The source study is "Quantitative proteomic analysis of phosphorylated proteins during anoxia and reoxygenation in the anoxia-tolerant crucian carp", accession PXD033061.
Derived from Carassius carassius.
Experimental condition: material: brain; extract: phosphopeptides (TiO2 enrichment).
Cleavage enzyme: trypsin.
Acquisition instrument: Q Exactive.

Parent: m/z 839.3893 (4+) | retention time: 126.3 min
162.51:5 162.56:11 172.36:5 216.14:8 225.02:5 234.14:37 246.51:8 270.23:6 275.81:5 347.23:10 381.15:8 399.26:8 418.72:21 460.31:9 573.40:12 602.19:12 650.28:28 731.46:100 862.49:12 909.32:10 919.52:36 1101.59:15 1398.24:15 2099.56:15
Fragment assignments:
234.14 → y2+ +SK
347.23 → y3+ +I
460.31 → y4+ +L
573.40 → y5+ +L
731.46 → y7+ +GT
862.49 → y8+ +M
919.52 → y9+ +G
216.14 → y2-H2O+
602.19 → b5-H2O+
Candidate peptides:
* ESENC(cam)DC(cam)LQGFQLTHSLGGGTGSGMGTLLISK: low
Observed mass: 3353.528 Da